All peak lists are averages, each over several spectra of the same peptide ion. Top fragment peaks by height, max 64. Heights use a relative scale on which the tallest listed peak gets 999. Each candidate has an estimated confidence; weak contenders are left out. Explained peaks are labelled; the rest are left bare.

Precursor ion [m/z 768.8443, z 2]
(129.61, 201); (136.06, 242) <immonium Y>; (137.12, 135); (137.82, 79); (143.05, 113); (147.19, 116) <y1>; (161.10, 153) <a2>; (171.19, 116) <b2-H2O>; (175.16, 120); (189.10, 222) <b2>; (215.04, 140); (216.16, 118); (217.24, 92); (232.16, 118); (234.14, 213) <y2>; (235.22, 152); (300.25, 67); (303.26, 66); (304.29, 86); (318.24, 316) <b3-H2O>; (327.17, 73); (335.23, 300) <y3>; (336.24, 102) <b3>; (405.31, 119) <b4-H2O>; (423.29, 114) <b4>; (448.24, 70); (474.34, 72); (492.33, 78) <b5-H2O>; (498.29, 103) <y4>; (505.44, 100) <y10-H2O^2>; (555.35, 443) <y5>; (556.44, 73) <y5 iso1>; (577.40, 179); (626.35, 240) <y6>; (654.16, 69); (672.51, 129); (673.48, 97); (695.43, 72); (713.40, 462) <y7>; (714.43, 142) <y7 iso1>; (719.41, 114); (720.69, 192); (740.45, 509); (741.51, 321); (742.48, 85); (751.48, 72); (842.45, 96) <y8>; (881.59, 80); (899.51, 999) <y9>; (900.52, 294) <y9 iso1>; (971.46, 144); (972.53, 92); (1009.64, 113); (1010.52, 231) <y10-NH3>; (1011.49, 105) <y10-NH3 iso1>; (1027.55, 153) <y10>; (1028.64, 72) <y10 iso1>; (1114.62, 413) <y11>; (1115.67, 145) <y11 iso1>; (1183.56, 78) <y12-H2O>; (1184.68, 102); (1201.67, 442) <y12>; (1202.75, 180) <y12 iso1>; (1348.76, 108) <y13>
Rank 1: STFSSQGESAGYTSK (secure, 99%)
Mods: none
Molecular formula: C64H97N17O27
Calculated monoisotopic mass: 1535.6740 Da
Explained intensity: 63%
Order not shown by the fragments: S1-T2

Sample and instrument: Sample: Zea mays. Fragment ions were generated by HCD. Fragment m/z values are accurate only to about 0.5.